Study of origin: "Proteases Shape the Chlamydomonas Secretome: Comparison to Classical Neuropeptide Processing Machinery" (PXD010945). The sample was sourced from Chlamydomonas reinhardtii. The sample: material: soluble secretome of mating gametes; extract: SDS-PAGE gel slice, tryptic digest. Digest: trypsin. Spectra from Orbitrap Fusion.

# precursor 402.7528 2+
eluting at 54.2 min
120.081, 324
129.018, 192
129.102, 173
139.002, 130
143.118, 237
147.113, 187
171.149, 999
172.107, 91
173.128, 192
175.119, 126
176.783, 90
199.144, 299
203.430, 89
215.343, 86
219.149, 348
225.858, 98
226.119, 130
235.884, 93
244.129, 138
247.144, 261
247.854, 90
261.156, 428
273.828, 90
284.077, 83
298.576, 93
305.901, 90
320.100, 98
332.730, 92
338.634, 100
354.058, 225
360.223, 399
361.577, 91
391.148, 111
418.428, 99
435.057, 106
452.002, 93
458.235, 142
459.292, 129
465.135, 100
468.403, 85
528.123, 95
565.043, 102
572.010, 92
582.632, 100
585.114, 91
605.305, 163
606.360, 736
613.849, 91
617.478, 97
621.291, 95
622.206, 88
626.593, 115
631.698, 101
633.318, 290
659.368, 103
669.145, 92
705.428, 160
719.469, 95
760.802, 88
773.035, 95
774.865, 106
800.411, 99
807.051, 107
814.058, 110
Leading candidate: VVFVVNK
Est. probability: 99%
Mods: none
Theoretical neutral mass: 803.4905 Da
Explained intensity: 38%
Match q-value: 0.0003
Source protein: G domain-containing protein (CHLRE_14g616600v5, A0A2K3CXP1)
Observed mass: 803.491 Da
Order taken from the database: none
Fragment matches: y_1 (147.113) | y_2 (261.156) | y_3 (360.223) | y_4 (459.292) | y_5 (606.360) | y_6 (705.428) | b_2 (199.144) | y_1-H2O (129.102) | y_2-NH3 (244.129) | a_2 (171.149) | imm F (120.081)